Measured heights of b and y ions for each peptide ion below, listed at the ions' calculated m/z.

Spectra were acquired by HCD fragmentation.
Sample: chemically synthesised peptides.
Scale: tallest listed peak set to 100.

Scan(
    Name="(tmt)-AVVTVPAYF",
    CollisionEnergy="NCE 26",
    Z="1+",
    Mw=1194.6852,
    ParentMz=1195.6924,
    mz_array=[301.207,329.150,400.276,497.239,499.344,596.308,600.392,699.460,796.513,867.550,1030.613],
    intensity_array=[4,1,11,7,20,1,41,100,1,5,3],
    annotation=["b1","y2","b2","y4","b3","y5","b4","b5","b6","b7","b8"]
)

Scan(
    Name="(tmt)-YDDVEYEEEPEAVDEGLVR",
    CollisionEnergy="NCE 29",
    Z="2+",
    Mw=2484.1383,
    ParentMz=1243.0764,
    mz_array=[175.119,274.187,387.271,393.234,444.293,508.260,573.336,623.287,688.362,722.356,787.431,851.398,858.468,987.511,1014.462,1084.563,1143.504,1213.606,1272.547,1342.649,1401.589,1471.691,1627.685,1634.754,1698.722,1763.797,1797.790,1862.865,1912.817,1977.892],
    intensity_array=[21,4,3,17,32,48,99,100,13,27,8,54,25,3,28,88,35,29,37,28,80,20,11,27,6,18,7,35,24,13],
    annotation=["y1","y2","y3","b1","y4","b2","y5","b3","y6","b4","y7","b5","y8","y9","b6","y10","b7","y11","b8","y12","b9","y13","b11","y14","b12","y15","b13","y16","b14","y17"]
)

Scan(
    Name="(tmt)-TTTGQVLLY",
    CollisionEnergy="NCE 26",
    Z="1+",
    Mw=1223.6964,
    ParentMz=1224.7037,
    mz_array=[331.218,432.266,533.313,590.335,718.393,817.462,894.493,930.546,1043.630],
    intensity_array=[5,6,10,7,44,78,1,98,100],
    annotation=["b1","b2","b3","b4","b5","b6","y8","b7","b8"]
)

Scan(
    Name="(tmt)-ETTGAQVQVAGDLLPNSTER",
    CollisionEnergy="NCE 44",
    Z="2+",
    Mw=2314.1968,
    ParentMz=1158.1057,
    mz_array=[175.119,304.162,359.213,405.209,460.260,492.241,561.308,606.284,618.330,689.367,703.337,816.421,817.425,916.494,929.505,1044.552,1101.553,1172.591,1271.659,1386.706,1499.790],
    intensity_array=[62,11,100,7,45,13,30,5,68,62,40,14,91,26,62,27,9,9,9,7,3],
    annotation=["y1","y2","b1","y3","b2","y4","b3","y5","b4","b5","y6","y7","b6","b7","y8","b8","y10","y11","y12","b12","b13"]
)

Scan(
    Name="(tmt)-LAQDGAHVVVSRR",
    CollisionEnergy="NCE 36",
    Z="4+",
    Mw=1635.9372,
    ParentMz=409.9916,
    mz_array=[175.119,259.164,284.844,308.523,308.698,327.530,343.254,358.232,414.291,418.252,426.762,461.751,462.280,490.791,517.320,542.350,548.305,612.334,616.389,647.852,657.377,714.398,715.457,785.435],
    intensity_array=[54,6,59,5,31,10,96,74,100,23,48,3,14,45,16,32,20,2,26,6,37,27,12,15],
    annotation=["y1","y4++","y7+++","y8+++","y5++","y9+++","b1","y6++","b2","y3","y7++","b7++","y8++","y9++","y4","b3","y10++","y11++","y5","y12++","b4","b5","y6","b6"]
)

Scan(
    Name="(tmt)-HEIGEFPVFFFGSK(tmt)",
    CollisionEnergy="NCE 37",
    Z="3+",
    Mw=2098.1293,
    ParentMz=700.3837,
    mz_array=[248.639,305.182,333.692,367.229,376.276,398.214,463.308,471.748,496.272,520.329,569.808,609.356,643.343,666.377,667.398,795.420,814.466,942.488,961.534,1039.541,1060.603,1138.609,1157.656,1285.678],
    intensity_array=[1,2,8,11,22,43,27,64,25,100,11,20,1,12,83,68,36,77,23,4,4,15,3,4],
    annotation=["b2++","b3++","b4++","b1","y1","b5++","y2","b6++","b2","y3","b8++","b3","b9++","b4","y4","b5","y5","b6","y6","b7","y7","b8","y8","b9"]
)

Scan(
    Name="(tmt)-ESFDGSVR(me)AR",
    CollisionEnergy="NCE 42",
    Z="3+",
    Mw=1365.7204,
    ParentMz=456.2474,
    mz_array=[175.119,208.640,246.156,258.174,301.690,330.201,359.213,387.714,446.245,461.249,504.765,561.293,593.313,596.812,659.395,708.340,765.362,774.422,852.394,1008.522],
    intensity_array=[34,2,21,3,2,100,28,4,57,3,12,2,17,3,3,23,9,2,8,1],
    annotation=["y1","y3++","y2","y4++","y5++","y6++","b1","y7++","b2","y8++","y9++","b8++","b3","b9++","y6","b4","b5","y7","b6","y9"]
)

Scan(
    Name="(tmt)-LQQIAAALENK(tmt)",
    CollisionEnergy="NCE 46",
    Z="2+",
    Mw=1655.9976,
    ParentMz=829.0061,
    mz_array=[343.254,376.276,471.313,490.319,599.371,619.361,712.456,732.445,783.493,803.482,854.530,874.520,925.567,945.557,1038.651,1058.641],
    intensity_array=[100,29,89,26,77,12,29,7,28,6,16,5,8,5,1,1],
    annotation=["b1","y1","b2","y2","b3","y3","b4","y4","b5","y5","b6","y6","b7","y7","b8","y8"]
)

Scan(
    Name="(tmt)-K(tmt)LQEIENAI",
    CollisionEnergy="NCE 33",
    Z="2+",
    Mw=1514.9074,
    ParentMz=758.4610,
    mz_array=[132.102,203.139,317.182,479.310,535.852,587.428,600.374,657.395,692.914,700.512,828.571,957.613,1070.697,1199.740,1313.783],
    intensity_array=[1,3,2,41,30,5,61,100,72,2,3,6,4,4,1],
    annotation=["y1","y2","y3","b4++","b5++","b1","b6++","b7++","b8++","b2","b3","b4","b5","b6","b7"]
)

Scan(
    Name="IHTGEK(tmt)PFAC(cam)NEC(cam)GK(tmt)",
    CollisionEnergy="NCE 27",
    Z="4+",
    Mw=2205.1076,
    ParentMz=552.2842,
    mz_array=[188.642,217.152,251.150,297.168,331.529,352.198,361.689,376.276,380.552,404.231,418.710,433.297,448.264,457.574,495.589,496.790,498.726,538.262,538.603,570.324,591.947,593.328,605.843,652.662,656.305,685.858,722.370,742.880,807.401,836.413,895.520],
    intensity_array=[1,2,16,19,2,4,3,19,1,7,2,100,33,4,4,4,1,5,28,19,4,67,40,2,2,28,9,21,19,3,2],
    annotation=["y1++","y2++","b2","y3++","b7+++","b3","y4++","y1","b8+++","b9+++","y5++","y2","b6++","b10+++","b11+++","b7++","y6++","b5","b12+++","b8++","b13+++","y3","b9++","y13+++","y9++","b10++","y4","b11++","b12++","y5","b6"]
)

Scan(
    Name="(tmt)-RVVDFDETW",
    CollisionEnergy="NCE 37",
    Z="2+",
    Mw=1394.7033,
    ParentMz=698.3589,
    mz_array=[205.097,306.145,350.221,386.271,423.755,481.269,485.340,545.790,584.408,596.314,699.435,846.503,961.530,1090.573,1191.621],
    intensity_array=[23,15,49,6,4,100,2,29,4,7,31,5,47,18,5],
    annotation=["y1","y2","b4++","b1","b5++","b6++","b2","b7++","b3","b8++","b4","b5","b6","b7","b8"]
)

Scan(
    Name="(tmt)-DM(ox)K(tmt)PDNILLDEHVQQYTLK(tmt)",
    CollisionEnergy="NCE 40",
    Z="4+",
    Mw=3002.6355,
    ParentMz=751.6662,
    mz_array=[345.197,376.276,425.249,489.360,492.233,531.289,588.310,590.407,632.669,644.852,665.692,701.394,708.378,745.396,753.471,757.936,815.450,849.490,858.480,879.971,881.529,948.500,1009.588,1061.570,1108.656,1175.613,1245.715,1374.758,1401.781,1489.785,1602.869],
    intensity_array=[26,100,15,62,3,40,41,84,12,55,3,52,5,3,74,18,84,3,3,59,41,5,47,3,18,1,3,1,1,1,1],
    annotation=["b1","y1","b3++","y2","b2","b5++","b6++","y3","b12+++","b7++","b13+++","b8++","b14+++","y10++","y4","b9++","b10++","b3","y12++","b11++","y5","b12++","y6","b5","y7","b6","y8","y9","b8","y10","y11"]
)